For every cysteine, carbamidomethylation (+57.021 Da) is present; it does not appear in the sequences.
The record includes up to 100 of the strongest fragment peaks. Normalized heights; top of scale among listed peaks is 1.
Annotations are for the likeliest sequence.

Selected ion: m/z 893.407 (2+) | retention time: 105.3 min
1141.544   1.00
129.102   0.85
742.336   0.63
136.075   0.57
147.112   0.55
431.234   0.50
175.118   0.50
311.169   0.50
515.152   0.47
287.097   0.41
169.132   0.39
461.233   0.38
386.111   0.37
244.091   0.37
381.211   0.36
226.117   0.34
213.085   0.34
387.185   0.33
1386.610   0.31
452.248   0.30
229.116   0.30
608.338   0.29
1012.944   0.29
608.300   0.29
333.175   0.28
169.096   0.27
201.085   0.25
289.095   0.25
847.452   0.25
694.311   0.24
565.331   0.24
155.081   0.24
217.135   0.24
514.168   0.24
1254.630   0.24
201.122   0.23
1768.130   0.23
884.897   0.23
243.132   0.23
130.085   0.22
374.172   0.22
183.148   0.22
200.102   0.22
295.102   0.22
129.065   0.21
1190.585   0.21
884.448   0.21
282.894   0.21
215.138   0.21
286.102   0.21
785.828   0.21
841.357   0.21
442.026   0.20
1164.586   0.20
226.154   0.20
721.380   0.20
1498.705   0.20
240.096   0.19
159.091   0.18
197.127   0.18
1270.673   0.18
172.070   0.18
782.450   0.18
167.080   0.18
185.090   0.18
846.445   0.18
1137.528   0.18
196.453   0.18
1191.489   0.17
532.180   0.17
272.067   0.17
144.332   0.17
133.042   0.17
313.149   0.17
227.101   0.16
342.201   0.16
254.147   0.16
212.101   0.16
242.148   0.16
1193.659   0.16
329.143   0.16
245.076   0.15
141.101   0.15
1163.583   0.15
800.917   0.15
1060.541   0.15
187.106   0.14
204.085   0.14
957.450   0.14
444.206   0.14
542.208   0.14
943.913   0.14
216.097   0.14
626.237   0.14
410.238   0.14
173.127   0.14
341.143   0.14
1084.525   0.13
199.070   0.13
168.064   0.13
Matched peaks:
mz,ion
147.112,y1
333.175,y3
461.233,y4
608.300,y5
721.380,y6
884.448,y7
1084.525,y9
1141.544,y10
1254.630,y11
289.095,b2
532.180,b4
129.102,y1-H2O
130.085,y1-NH3
444.206,y4-NH3
272.067,b2-NH3
386.111,b3-NH3
514.168,b4-H2O
515.152,b4-NH3
884.897,precursor-NH3++
242.148,internal-LGA
133.042,imm C(cam)
136.075,imm Y
Call: QCNELGAEYLFQADK
Confidence: firm, 99%
Elemental formula: C77H116N20O27S
Monoisotopic mass: 1784.8039 Da
Share of listed intensity explained: 29%
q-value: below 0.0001
Protein: Glutamate decarboxylase 3 (gad3, A0A671VKH2)
Protein's organism: Sparus aurata
Measured neutral mass: 1784.799 Da
Stretches of unproven order: Q1-C2, N3-E4, A7-E8, A13-D14

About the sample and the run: Sampled organism(s): Sparus aurata. The sample: material: skin mucus; treatment: hypoxia. The enzyme used for digestion was trypsin. The mass spectrometer was Q Exactive.